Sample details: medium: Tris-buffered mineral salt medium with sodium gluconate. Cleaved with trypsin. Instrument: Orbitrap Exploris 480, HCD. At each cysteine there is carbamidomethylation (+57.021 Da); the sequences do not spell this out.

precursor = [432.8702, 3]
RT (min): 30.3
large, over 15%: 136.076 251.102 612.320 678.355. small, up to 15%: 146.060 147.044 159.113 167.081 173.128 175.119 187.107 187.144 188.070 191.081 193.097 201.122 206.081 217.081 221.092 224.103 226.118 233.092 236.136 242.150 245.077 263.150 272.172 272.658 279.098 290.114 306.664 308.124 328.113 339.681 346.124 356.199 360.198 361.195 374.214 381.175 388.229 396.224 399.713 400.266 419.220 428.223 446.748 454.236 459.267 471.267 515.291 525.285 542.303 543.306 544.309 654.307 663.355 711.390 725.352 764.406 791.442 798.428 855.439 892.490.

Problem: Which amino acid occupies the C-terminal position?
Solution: Arginine [R].

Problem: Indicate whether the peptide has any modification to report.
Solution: No.

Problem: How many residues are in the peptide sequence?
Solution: It contains 11 residues.

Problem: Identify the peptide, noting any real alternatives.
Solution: DYYGSVSHNVR, very high, 99%

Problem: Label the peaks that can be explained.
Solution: 136.076: immonium Y; 159.113: int. SV-28; 175.119: y1; 187.107: int. SV; 193.097: int. YG-28; 221.092: int. YG; 251.102: a2; 263.150: y4^2; 279.098: b2; 290.114: int. YGS-18; 306.664: y5^2; 308.124: int. YGS; 356.199: y6^2; 388.229: y3; 399.713: y7^2; 419.220: y8-18^2; 428.223: y8^2; 525.285: y4; 612.320: y5; 711.390: y6; 798.428: y7; 855.439: y8
Probably co-isolated: VTGFVGGAR [z=2] - 201.122: b2; 360.198: y4; 459.267: y5; 663.355: y7; 764.406: y8